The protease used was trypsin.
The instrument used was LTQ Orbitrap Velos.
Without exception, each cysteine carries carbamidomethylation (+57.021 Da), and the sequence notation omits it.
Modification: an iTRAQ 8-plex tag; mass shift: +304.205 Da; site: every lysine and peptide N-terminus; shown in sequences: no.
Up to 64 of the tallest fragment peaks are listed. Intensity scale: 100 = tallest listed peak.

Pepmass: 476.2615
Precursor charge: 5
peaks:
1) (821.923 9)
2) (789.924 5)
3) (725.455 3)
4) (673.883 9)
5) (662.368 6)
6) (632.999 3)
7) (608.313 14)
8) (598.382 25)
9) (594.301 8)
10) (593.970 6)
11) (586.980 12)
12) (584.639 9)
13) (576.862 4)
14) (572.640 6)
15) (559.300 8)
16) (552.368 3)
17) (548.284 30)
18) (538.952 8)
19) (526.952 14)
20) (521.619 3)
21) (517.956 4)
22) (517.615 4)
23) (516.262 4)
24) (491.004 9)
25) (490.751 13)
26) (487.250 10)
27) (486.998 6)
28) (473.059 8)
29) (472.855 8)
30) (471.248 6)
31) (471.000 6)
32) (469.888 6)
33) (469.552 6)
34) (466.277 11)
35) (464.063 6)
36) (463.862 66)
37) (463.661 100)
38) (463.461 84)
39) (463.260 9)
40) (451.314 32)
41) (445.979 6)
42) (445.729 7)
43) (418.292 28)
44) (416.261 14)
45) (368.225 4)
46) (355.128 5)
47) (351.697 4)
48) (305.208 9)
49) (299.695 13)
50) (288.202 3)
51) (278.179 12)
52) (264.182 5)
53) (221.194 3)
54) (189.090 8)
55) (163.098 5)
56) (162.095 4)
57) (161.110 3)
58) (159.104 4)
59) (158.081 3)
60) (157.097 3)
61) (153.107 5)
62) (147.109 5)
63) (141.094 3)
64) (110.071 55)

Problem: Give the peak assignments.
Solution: 451.314 y1 | 598.382 y2 | 299.695 y2(2+) | 368.225 y3(2+) | 673.883 y9(2+) | 559.300 y12(3+) | 608.313 y13(3+) | 418.292 b1 | 278.179 b2(2+) | 351.697 b3(2+) | 516.262 b6(2+) | 821.923 b12(2+) | 548.284 b12(3+) | 593.970 b13(3+) | 463.461 precursor-CH4SO(5+) | 472.855 precursor-NH3(5+) | 110.071 Imm-H | 305.208 intact tag | 463.661 precursor-CH4SO(5+) 13C | 463.862 precursor-CH4SO(5+) 13C2 | 464.063 precursor-CH4SO(5+) 13C3 | 473.059 precursor-NH3(5+) 13C | 594.301 b13(3+) 13C

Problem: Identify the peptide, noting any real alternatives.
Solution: LHM(+15.99)NTNPGRGPFHFK, confident, 99%